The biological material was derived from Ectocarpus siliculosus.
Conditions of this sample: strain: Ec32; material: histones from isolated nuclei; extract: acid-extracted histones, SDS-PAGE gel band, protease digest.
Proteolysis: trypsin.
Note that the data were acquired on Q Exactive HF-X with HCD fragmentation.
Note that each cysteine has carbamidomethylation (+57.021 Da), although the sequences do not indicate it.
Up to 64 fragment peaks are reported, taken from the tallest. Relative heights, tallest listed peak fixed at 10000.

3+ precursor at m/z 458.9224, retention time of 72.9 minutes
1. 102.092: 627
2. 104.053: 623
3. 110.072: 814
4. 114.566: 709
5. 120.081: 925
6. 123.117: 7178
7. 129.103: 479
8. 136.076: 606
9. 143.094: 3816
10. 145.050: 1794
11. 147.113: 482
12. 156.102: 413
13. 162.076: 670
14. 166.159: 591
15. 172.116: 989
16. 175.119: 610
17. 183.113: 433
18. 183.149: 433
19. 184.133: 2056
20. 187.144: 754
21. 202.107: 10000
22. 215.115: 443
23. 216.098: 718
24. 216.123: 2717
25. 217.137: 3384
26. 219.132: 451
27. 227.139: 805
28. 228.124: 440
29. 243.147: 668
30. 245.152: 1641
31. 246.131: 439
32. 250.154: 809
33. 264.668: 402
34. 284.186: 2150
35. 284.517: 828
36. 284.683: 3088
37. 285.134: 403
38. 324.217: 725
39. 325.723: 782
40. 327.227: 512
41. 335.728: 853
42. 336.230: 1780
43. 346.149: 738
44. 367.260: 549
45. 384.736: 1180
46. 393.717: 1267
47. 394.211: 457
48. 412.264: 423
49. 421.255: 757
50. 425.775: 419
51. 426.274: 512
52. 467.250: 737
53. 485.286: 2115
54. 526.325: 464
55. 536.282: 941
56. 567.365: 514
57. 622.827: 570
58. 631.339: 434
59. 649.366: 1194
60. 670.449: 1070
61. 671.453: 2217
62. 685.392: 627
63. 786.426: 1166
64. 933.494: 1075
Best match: INTLFHIDVFR
Reliability: 90%
Runners-up: n/a
PTMs: none
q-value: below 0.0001
Protein match: Uncharacterized protein Escp152 (Escp152, D1J7B0)
Protein's organism: Ectocarpus siliculosus
Observed mass: 1373.745 Da
Stretches of unproven order: N2-L4, V9-F10
Identified fragments:
mz,ion
110.072,imm H
120.081,imm F
175.119,y1
393.717,y6 2+
421.255,y3
467.250,y7 2+
536.282,y4
622.827,y10-NH3 2+
631.339,y10 2+
649.366,y5
786.426,y6
933.494,y7